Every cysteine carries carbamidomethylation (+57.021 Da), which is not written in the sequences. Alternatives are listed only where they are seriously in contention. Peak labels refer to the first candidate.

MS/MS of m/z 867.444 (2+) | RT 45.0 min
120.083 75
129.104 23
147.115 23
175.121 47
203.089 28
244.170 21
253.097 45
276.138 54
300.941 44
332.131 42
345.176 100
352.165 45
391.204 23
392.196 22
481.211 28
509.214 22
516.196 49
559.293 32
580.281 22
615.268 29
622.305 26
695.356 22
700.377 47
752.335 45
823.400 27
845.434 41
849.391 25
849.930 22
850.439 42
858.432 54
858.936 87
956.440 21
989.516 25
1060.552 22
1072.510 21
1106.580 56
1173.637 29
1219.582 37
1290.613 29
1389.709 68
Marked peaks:
mz,ion
175.121,y1
1106.580,y11
1389.709,y13
695.356,y13^2
345.176,b3
700.377,y7-18
858.432,parent-18^2
858.936,parent-17^2
Candidate sequences:
* GMRPWPGAYTTLGGNR: weak, 60%
Measured neutral mass: 1732.873 Da

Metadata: Sample details: material: bacterial cells; medium: meat simulation medium; time: exponential growth phase. The digest was prepared with trypsin. Spectra from Q Exactive HF-X, fragmentation method HCD.